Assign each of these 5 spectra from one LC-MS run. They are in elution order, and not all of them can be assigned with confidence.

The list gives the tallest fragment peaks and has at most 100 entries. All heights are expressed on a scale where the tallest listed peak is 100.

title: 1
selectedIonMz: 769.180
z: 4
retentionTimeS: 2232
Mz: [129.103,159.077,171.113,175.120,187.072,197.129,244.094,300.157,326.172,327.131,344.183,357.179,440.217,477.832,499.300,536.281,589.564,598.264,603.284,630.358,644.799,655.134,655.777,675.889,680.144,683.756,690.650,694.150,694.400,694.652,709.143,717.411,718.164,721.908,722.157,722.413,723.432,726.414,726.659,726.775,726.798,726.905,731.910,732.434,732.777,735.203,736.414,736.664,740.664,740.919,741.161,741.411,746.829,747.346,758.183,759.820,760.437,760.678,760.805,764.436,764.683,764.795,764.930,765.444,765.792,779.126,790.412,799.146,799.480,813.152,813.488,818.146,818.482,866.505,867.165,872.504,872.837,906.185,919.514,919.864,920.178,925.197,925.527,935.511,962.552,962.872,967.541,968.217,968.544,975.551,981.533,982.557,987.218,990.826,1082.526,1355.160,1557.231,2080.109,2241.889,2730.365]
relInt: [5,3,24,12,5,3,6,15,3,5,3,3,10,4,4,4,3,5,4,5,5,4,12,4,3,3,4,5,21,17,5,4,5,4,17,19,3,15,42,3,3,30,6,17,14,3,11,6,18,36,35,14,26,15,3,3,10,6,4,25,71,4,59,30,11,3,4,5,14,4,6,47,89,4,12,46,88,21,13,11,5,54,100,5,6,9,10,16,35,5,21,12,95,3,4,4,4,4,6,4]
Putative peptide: IGEGTYGTVFKAKN(deam)RETHEIVALKRVR, highly likely, 85%; or IGEGTYGTVFKAKNRETHEIVALKRVR selected as M+1, less likely, 5%
Either deamidation, or the instrument picked a heavier isotope.
Mods: deamidation on N14
From protein: Cyclin-dependent kinase 5 (CDK5, Q00535)
Marked peaks for the leading candidate: {"b2": 171.113, "y1": 175.120, "internal GEG": 244.094, "b3": 300.157, "b4": 357.179, "b5-H2O": 440.217, "y8^2": 477.832, "b6-H2O": 603.284, "y17^3": 683.756, "y24^4": 694.400, "y24^4 iso1": 694.652, "y12-NH3^2": 717.411, "y25^4": 726.659, "y25^4 iso1": 726.905, "y18^3": 732.777, "prec-H2O^4": 764.683, "prec-NH3^4": 764.930, "y19^3": 765.792, "y20^3": 799.480, "y21^3": 818.482, "y22^3": 872.837, "y25^3": 968.544}

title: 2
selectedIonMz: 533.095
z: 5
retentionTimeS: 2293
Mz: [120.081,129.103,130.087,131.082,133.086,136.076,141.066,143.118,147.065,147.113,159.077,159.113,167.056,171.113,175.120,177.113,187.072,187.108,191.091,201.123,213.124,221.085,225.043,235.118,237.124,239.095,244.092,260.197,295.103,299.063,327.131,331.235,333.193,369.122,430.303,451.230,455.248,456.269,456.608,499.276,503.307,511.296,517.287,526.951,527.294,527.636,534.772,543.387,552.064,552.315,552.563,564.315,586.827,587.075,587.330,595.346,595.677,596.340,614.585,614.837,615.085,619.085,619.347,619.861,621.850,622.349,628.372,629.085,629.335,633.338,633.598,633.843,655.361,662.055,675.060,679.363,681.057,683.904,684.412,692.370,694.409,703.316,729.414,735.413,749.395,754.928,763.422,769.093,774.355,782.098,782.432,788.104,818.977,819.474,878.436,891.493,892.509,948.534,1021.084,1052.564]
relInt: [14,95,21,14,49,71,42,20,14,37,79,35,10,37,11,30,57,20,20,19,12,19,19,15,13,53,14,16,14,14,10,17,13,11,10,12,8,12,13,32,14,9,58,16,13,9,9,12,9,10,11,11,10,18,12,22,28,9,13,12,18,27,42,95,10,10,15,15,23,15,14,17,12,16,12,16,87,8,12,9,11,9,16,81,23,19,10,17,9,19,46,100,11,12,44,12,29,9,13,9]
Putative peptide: IGEGTYGTVFKAKNRETHEIVALK, almost certain, 99%
Mods: none
From protein: Cyclin-dependent kinase 5 (CDK5, Q00535)
Marked peaks: {"immonium F": 120.081, "y1-H2O": 129.103, "y1-NH3": 130.087, "immonium Y": 136.076, "a2": 143.118, "y1": 147.113, "b2": 171.113, "internal GEG": 244.092, "y2": 260.197, "y3": 331.235, "y4": 430.303, "y9-H2O^2": 511.296, "y5": 543.387, "y15^3": 595.346, "y15^3 iso1": 595.677, "y16^3": 628.372, "y11^2": 655.361, "y17^3": 662.055, "y18^3": 681.057, "y19^3": 735.413, "y13^2": 754.928, "y20^3": 769.093, "y21^3": 788.104, "y14^2": 818.977, "y14^2 iso1": 819.474, "b9": 878.436, "y15^2": 892.509, "y18^2": 1021.084}

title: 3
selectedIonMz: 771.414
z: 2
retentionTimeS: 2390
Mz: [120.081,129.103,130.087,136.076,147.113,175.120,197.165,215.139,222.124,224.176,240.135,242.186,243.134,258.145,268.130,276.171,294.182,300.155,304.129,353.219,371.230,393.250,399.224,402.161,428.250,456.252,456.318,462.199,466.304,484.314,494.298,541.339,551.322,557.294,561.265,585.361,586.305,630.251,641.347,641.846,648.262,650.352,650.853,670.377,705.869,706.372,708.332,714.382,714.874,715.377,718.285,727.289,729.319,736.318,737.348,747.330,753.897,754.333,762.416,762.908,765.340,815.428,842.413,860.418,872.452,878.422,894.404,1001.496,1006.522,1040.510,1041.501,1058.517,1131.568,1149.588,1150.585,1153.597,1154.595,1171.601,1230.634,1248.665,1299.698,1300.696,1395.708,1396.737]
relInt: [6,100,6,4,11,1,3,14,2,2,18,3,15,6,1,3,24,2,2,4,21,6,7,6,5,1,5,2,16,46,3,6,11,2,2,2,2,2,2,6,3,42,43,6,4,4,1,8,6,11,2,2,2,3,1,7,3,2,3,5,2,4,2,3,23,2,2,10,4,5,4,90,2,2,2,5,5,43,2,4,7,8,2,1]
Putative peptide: LEKIGEGTYGTVFK, almost certain, 99%
Mods: none
From protein: Cyclin-dependent kinase 5 (CDK5, Q00535)
Marked peaks: {"immonium F": 120.081, "y1-H2O": 129.103, "y1-NH3": 130.087, "immonium Y": 136.076, "y1": 147.113, "a2": 215.139, "internal EK-H2O": 240.135, "internal KI": 242.186, "b2": 243.134, "internal EK": 258.145, "y2-H2O": 276.171, "y2": 294.182, "internal IGE": 300.155, "b3-H2O": 353.219, "b3": 371.230, "y3": 393.250, "internal EKIG": 428.250, "a4": 456.318, "b4-H2O": 466.304, "b4": 484.314, "y4": 494.298, "b5": 541.339, "y5": 551.322, "y11^2": 586.305, "y12-H2O^2": 641.347, "y12^2": 650.352, "y12^2 iso1": 650.853, "b6": 670.377, "y13-H2O^2": 705.869, "y13-H2O^2 iso1": 706.372, "y6": 714.382, "y13^2": 714.874, "prec-H2O^2": 762.416, "prec-NH3^2": 762.908, "y7": 815.428, "y8": 872.452, "y9": 1001.496, "y10-H2O": 1040.510, "y10": 1058.517, "b11-H2O": 1131.568, "b11": 1149.588, "b11 iso1": 1150.585, "y11-H2O": 1153.597, "y11-H2O iso1": 1154.595, "y11": 1171.601, "b12-H2O": 1230.634, "y12": 1299.698, "y12 iso1": 1300.696, "b13": 1395.708}

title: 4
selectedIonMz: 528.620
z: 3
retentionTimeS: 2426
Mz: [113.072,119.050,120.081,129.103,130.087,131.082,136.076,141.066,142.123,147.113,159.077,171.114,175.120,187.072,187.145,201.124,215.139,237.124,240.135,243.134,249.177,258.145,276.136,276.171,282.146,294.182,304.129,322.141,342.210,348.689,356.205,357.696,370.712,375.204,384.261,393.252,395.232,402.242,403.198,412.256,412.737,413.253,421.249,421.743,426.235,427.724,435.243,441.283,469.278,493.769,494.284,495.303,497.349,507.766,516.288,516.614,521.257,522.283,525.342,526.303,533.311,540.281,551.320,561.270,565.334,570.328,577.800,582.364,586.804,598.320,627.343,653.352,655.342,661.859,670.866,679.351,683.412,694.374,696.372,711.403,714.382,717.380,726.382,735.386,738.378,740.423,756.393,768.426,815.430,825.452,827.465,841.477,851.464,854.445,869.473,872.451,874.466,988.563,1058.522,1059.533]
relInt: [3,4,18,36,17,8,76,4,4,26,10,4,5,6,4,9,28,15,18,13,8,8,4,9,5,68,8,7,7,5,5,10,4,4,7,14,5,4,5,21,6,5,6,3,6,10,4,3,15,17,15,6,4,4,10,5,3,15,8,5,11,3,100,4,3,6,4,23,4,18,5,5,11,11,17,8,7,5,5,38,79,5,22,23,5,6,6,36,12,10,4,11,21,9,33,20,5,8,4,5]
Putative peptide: (ac)-LEKIGEGTYGTVFK, more likely than not, 80%; or LEK(ac)IGEGTYGTVFK, less likely, 5%
Same sequence; the site is what is uncertain.
From protein: Cyclin-dependent kinase 5 (CDK5, Q00535)
Marked peaks for the leading candidate: {"immonium F": 120.081, "y1-H2O": 129.103, "y1-NH3": 130.087, "immonium Y": 136.076, "y1": 147.113, "internal GTV-H2O": 240.135, "internal GTV": 258.145, "y2-H2O": 276.171, "y2": 294.182, "internal GTY-H2O": 304.129, "internal GTY": 322.141, "y6-H2O^2": 348.689, "y6^2": 357.696, "y3": 393.252, "b3-H2O": 395.232, "y8-H2O^2": 427.724, "y5-H2O": 533.311, "y5": 551.320, "b5-H2O": 565.334, "b6-H2O": 694.374, "y6-H2O": 696.372, "y6": 714.382, "y7": 815.430, "y8-H2O": 854.445, "y8": 872.451, "y10": 1058.522}

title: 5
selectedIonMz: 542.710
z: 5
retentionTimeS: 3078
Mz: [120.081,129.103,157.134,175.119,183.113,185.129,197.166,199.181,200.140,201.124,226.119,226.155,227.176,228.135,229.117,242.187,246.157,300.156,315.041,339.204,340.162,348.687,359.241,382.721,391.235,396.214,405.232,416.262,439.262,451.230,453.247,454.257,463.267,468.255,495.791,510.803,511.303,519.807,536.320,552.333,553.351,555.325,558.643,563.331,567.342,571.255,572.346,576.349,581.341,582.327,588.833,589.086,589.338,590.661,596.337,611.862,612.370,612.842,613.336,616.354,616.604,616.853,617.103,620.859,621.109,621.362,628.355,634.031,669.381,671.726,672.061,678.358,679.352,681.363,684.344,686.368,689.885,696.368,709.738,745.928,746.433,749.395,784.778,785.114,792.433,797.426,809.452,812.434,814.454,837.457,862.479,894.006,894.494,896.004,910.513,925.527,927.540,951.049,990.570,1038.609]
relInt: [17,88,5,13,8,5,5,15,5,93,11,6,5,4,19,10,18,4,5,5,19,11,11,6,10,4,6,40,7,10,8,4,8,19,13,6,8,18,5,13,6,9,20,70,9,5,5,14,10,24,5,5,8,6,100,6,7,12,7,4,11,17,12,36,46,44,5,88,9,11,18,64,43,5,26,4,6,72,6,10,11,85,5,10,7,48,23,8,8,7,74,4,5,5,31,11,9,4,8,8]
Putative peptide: DLKPQNLLINRN(deam)GELKLADFGLAR, about even, 60%; or DLKPQNLLINRNGELKLADFGLAR selected as M+1, less likely, 25%; or DLKPQNLLIN(deam)RNGELKLADFGLAR, less likely, 15%
From protein: Cyclin-dependent kinase 5 (CDK5, Q00535)
Marked peaks for the leading candidate: {"immonium F": 120.081, "internal LA-CO": 157.134, "y1": 175.119, "internal LA": 185.129, "internal LL-CO": 199.181, "internal NL-CO": 200.140, "a2": 201.124, "internal PQ": 226.119, "internal KP": 226.155, "internal LL": 227.176, "internal NL": 228.135, "b2": 229.117, "internal LK": 242.187, "y2": 246.157, "internal GEL": 300.156, "b3-H2O": 339.204, "internal PQN": 340.162, "b6^2": 348.687, "y3": 359.241, "b7^2": 405.232, "y4": 416.262, "internal PQNL": 453.247, "internal KPQN": 468.255, "y9^2": 495.791, "y10^2": 552.333, "y5": 563.331, "b5": 582.327, "y11^2": 616.853, "y18^3": 672.061, "y6": 678.358, "b6": 696.368, "y7": 749.395, "b7-NH3": 792.433, "b7": 809.452, "y8": 862.479, "y16^2": 894.494, "y9": 990.570}

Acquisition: Derived from Homo sapiens. Cleavage enzyme: trypsin. Note that fragmentation was by HCD.